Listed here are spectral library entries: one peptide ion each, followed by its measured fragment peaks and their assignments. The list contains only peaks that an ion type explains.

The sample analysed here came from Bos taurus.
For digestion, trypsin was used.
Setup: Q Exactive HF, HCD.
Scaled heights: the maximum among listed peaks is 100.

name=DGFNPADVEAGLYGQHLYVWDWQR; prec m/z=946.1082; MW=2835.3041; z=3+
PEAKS
110.071: 11 [imm(H)]
120.081: 100 [imm(F)]
136.075: 6 [imm(Y)]
141.102: 9 [PA-CO internal]
169.097: 13 [PA internal]
173.056: 8 [b2]
175.119: 22 [y1]
212.103: 7 [NP internal]
234.126: 5 [FN-CO internal]
262.119: 25 [FN internal]
283.140: 4 [NPA internal]
284.124: 45 [PAD internal]
292.128: 5 [a3]
302.111: 7 [b3-H2O]
303.178: 7 [y2]
319.138: 5 [GFN internal]
320.123: 35 [b3]
357.174: 9 [VEAG internal]
383.194: 11 [PADV internal]
398.166: 7 [NPAD internal]
416.160: 5 [b4-H2O]
434.166: 15 [b4]
489.256: 53 [y3]
512.233: 15 [PADVE internal]
514.193: 9 [b5-NH3]
585.221: 9 [b6-NH3]
602.259: 4 [b6]
604.281: 20 [y4]
651.824: 6 [y9(2+)]
652.324: 6 [y9(2+) 13C]
700.262: 6 [b7-NH3]
744.365: 8 [y11(2+)]
790.360: 45 [y5]
817.390: 6 [y12-NH3(2+)]
825.892: 17 [y12(2+)]
882.445: 6 [y13(2+)]
889.430: 31 [y6]
910.948: 20 [y14(2+)]
937.961: 7 [y15-NH3(2+)]
1001.981: 9 [y16-H2O(2+)]
1010.988: 27 [y16(2+)]
1052.493: 63 [y7]
1060.523: 19 [y17(2+)]
1118.042: 20 [y18(2+)]
1153.557: 11 [y19(2+)]
1165.575: 34 [y8]
1193.585: 9 [y20-NH3(2+)]
1202.088: 43 [y20(2+)]
1302.634: 38 [y9]
1430.705: 10 [y10]
1487.716: 39 [y11]
1650.783: 28 [y12]
1820.882: 12 [y14]
1891.918: 10 [y15]
P(correct): 99%

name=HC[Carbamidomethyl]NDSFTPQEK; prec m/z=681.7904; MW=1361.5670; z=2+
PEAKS
110.071: 100 [imm(H)]
129.102: 30 [y1-H2O]
130.086: 6 [y1-NH3]
147.113: 32 [y1]
198.123: 9 [PQ-CO internal]
226.118: 33 [PQ internal]
258.147: 33 [y2-H2O]
270.104: 6 [a2]
276.155: 30 [y2]
298.097: 47 [b2]
355.161: 25 [PQE internal]
387.189: 14 [y3-NH3]
390.106: 6 [C[Carbamidomethyl]ND internal]
394.128: 7 [b3-H2O]
477.141: 8 [C[Carbamidomethyl]NDS internal]
483.253: 6 [y4-H2O]
484.247: 6 [y4-NH3]
501.266: 100 [y4]
527.165: 19 [b4]
596.193: 6 [b5-H2O]
602.314: 16 [y5]
614.201: 9 [b5]
672.794: 14 [precursor-H2O(2+)]
743.267: 13 [b6-H2O]
749.373: 11 [y6]
761.268: 23 [b6]
836.409: 14 [y7]
844.303: 38 [b7-H2O]
862.308: 41 [b7]
934.403: 6 [y8-NH3]
951.446: 8 [y8]
1065.473: 24 [y9]
1087.426: 7 [b9]
1208.504: 6 [y10-NH3]
1216.464: 6 [b10]
1225.512: 32 [y10]
P(correct): 99%